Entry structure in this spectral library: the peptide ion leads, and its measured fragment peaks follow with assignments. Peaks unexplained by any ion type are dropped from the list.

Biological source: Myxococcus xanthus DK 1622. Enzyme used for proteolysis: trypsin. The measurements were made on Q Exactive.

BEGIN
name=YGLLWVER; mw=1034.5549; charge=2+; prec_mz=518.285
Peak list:
[72.082,27%] "imm(V)"
[84.045,5%] "imm(E-H2O)"
[86.097,100%] "imm(L/I)"
[102.055,4%] "imm(E)"
[136.076,47%] "imm(Y)"
[143.118,7%] "int(GL-CO)"
[159.092,9%] "imm(W)"
[171.113,4%] "int(GL)"
[175.119,20%] "y1"
[193.097,4%] "a2"
[199.180,6%] "int(LL-CO)"
[201.124,5%] "int(VE-CO)"
[221.092,20%] "b2"
[227.175,4%] "int(LL)"
[229.117,2%] "int(VE)"
[286.154,2%] "y2-H2O"
[287.135,2%] "y2-NH3"
[304.163,4%] "y2"
[334.176,11%] "b3"
[403.229,8%] "y3"
[589.310,28%] "y4"
[702.393,20%] "y5"
[815.482,5%] "y6"
[872.499,12%] "y7"
END
Confidence: high

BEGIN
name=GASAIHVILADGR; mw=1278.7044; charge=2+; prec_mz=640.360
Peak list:
[101.072,6%] "a2"
[110.072,27%] "imm(H)"
[175.119,57%] "y1"
[198.087,13%] "b3-H2O"
[209.139,10%] "int(HV-CO)"
[216.098,33%] "b3"
[232.141,100%] "y2"
[237.134,20%] "int(HV)"
[269.124,30%] "b4-H2O"
[287.135,31%] "b4"
[343.196,6%] "int(ASAI)"
[347.167,14%] "y3"
[418.204,12%] "y4"
[440.753,34%] "y8++"
[509.280,6%] "a6"
[531.287,15%] "y5"
[537.278,21%] "b6"
[636.346,17%] "b7"
[644.372,54%] "y6"
[743.440,38%] "y7"
[749.422,10%] "b8"
[880.502,46%] "y8"
END
Confidence: high

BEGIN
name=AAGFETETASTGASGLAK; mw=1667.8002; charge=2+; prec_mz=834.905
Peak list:
[115.087,7%] "a2"
[120.081,60%] "imm(F)"
[129.102,54%] "y1-H2O"
[143.082,30%] "b2"
[147.113,9%] "y1"
[177.103,40%] "int(GF-CO)"
[200.103,49%] "b3"
[200.140,5%] "y2-H2O"
[205.096,35%] "int(GF)"
[213.086,7%] "int(ET-H2O)"
[218.150,27%] "y2"
[231.098,6%] "int(ET)"
[277.118,8%] "int(FE)"
[319.176,59%] "a4"
[334.140,15%] "int(GFE)"
[347.172,17%] "b4"
[378.166,5%] "int(FET)"
[388.257,18%] "y4"
[405.177,19%] "int(AGFE)"
[448.218,7%] "a5"
[475.287,26%] "y5"
[476.212,9%] "b5"
[588.298,6%] "y13-H2O++"
[603.346,32%] "y7"
[704.395,26%] "y8"
[791.425,75%] "y9"
[825.904,7%] "precursor-H2O++"
[862.463,58%] "y10"
[963.511,100%] "y11"
[1074.540,17%] "y12-H2O"
[1092.551,45%] "y12"
[1175.584,6%] "y13-H2O"
[1193.601,83%] "y13"
[1304.632,7%] "y14-H2O"
[1305.615,7%] "y14-NH3"
[1322.638,48%] "y14"
END
Confidence: high

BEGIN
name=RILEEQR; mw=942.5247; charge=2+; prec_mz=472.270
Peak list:
[84.045,47%] "imm(E-H2O)"
[86.097,44%] "imm(L/I)"
[101.071,13%] "imm(Q)"
[102.056,39%] "imm(E)"
[112.087,45%] "imm(R-NH3)"
[157.109,16%] "y1-H2O"
[158.092,13%] "y1-NH3"
[175.119,82%] "y1"
[286.153,12%] "y2-NH3"
[303.178,100%] "y2"
[463.756,85%] "precursor-NH3++"
[512.320,42%] "b4"
[561.265,15%] "y4"
[613.372,34%] "a5"
[641.363,36%] "b5"
[674.350,11%] "y5"
[787.433,17%] "y6"
END
Confidence: high

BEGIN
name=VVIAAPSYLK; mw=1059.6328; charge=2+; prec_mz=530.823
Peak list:
[84.081,15%] "imm(K-NH3)"
[86.097,100%] "imm(L/I)"
[129.102,19%] "y1-H2O"
[130.086,7%] "y1-NH3"
[136.076,24%] "imm(Y)"
[147.113,14%] "y1"
[157.134,12%] "int(IA-CO)"
[169.098,5%] "int(AP)"
[171.149,62%] "a2"
[185.092,3%] "int(PS)"
[185.129,13%] "int(IA)"
[199.144,41%] "b2"
[256.166,3%] "int(IAA)"
[260.197,4%] "y2"
[312.227,4%] "b3"
[348.154,6%] "int(PSY)"
[423.260,3%] "y3"
[607.345,24%] "y5"
[678.383,13%] "y6"
[749.419,21%] "y7"
[862.503,22%] "y8"
END
Confidence: high

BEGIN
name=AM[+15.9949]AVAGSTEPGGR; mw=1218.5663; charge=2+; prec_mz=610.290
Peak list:
[102.055,7%] "imm(E)"
[155.082,6%] "b2-CH4SO"
[175.119,34%] "y1"
[219.080,100%] "b2"
[226.119,6%] "b3-CH4SO"
[290.117,85%] "b3"
[318.149,8%] "int(M[+15.9949]AV)"
[361.192,33%] "a4"
[369.189,7%] "y4-NH3"
[386.214,41%] "y4"
[389.186,11%] "b4"
[760.355,60%] "y8"
[831.393,97%] "y9"
[930.462,35%] "y10"
[1001.501,44%] "y11"
END
Confidence: high